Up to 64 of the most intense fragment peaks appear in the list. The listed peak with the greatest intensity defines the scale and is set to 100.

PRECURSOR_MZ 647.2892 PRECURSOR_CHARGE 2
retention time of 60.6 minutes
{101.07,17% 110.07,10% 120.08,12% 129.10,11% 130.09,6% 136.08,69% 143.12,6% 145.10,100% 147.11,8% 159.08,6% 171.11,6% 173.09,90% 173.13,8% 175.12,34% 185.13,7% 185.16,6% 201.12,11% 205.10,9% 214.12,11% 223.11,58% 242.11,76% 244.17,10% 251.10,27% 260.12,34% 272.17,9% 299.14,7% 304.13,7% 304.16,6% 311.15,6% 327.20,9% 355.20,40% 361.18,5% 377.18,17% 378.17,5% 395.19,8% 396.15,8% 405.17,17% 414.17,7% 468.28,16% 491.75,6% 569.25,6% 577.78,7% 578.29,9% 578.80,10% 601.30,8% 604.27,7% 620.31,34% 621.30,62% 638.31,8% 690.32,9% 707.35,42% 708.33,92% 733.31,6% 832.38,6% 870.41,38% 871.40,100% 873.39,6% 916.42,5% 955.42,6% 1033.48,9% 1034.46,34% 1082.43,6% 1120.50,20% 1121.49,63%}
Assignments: 136.08 immonium Y, 145.10 a2, 159.08 internal AS, 173.09 b2, 175.12 y1, 223.11 internal SY-28, 242.11 b3-18, 251.10 internal SY, 260.12 b3, 304.16 y2, 311.15 y5^2+, 361.18 y3, 396.15 internal SYY-18, 405.17 b4-18, 414.17 internal SYY, 604.27 y5-17, 621.30 y5, 690.32 y6-18, 708.33 y6, 871.40 y7, 1034.46 y8, 1121.49 y9
Match: TASYYSPYGQ[Deamidated]R
Reliability: 0.99
PTMs: deamidation on Q10 | Molecular formula: C58H80N14O20 | Theoretical neutral mass: 1292.5673 Da | Precursor error: -2.7 ppm | Cleavages seen: 8 of 10 | Residues whose order the peaks leave open: T1-A2, P7-Y8

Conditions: The material is from Homo sapiens. Sample conditions: material: colorectal tissue, microdissected cells (FFPE); clinical group: adenoma. The enzyme used for digestion was trypsin. For these spectra the fragmentation method was HCD.